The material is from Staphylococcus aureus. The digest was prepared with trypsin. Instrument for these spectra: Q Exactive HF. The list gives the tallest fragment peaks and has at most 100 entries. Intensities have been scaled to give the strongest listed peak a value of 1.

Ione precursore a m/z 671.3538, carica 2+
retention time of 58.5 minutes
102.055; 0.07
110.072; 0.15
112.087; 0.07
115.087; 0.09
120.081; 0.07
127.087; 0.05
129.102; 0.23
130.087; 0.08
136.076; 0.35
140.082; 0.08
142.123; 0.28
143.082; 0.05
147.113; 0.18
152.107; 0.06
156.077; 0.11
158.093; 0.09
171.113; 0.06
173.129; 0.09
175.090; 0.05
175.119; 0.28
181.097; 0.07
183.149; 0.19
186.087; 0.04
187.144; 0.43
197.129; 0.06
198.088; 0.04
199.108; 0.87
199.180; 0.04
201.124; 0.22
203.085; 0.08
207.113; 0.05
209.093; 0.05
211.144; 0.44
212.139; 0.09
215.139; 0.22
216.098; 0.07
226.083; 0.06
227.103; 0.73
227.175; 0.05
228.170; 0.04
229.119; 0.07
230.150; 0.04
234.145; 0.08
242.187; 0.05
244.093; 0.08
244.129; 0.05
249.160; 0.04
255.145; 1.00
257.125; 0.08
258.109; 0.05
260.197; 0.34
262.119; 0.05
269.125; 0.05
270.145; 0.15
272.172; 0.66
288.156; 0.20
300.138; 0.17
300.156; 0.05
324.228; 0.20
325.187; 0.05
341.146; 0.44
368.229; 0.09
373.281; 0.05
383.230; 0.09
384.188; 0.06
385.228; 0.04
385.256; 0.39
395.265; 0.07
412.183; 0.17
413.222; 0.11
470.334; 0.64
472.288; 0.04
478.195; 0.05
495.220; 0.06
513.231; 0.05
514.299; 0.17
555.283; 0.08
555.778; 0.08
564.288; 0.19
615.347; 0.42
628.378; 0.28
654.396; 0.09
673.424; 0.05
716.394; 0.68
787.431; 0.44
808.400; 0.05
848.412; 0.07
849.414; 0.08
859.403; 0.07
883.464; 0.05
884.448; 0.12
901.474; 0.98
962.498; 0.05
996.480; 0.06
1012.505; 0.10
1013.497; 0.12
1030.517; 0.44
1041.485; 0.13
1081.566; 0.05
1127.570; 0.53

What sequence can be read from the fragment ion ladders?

The uncharged mass of the precursor at m/z 671.3538 (2+) is 1340.693 Da.

In the y series, reading runs from the C-terminus and begins at water plus a proton (19.018):
y1 175.119: +156.101 = R
y2 272.172: +97.053 = P
y3 385.256: +113.084 = L/I
y4 514.299: +129.043 = E
y5 615.347: +101.048 = T
y6 716.394: +101.047 = T
y7 787.431: +71.037 = A
y8 901.474: +114.043 = N
y9 1030.517: +129.043 = E
y10 1127.570: +97.053 = P
MH+ minus the last y ion: 214.13 = a gap consistent with L/I + T

Reading the b ions from the N-terminus, with a proton (1.007) as the start:
b2 215.139: +214.132 = a gap consistent with L/I + T
b? 555.283: +340.144 = residues left unassigned

Partial sequence: {214.132}PENATTELPR. Leu and Ile weigh the same, so both are written L.

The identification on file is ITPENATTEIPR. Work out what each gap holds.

214.132 Da is IT, whose residues add up to 214.132.
The whole peptide comes to 1340.694 Da, against 1340.693 measured.

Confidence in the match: secure
Fragment ions: 102.055: imm. E; 112.087: imm. R-NH3; 158.093: y(1)-NH3; 171.113: int TP-CO; 175.119: y(1); 181.097: int TP-H2O; 183.149: int IP-CO; 186.087: int NA; 187.144: a(2); 197.129: b(2)-H2O; 199.108: int TP; 209.093: int PE-H2O; 211.144: int IP; 215.139: b(2); 216.098: int EN-CO; 226.083: int EN-H2O; 227.103: int PE; 244.093: int EN; 255.145: y(2)-NH3; 272.172: y(2); 341.146: int PEN; 368.229: y(3)-NH3; 385.256: y(3); 412.183: int PENA; 513.231: int PENAT; 514.299: y(4); 555.283: b(5); 555.778: y(10)-NH3++; 564.288: y(10)++; 615.347: y(5); 716.394: y(6); 787.431: y(7); 883.464: y(8)-H2O; 884.448: y(8)-NH3; 901.474: y(8); 1012.505: y(9)-H2O; 1013.497: y(9)-NH3; 1030.517: y(9); 1127.570: y(10)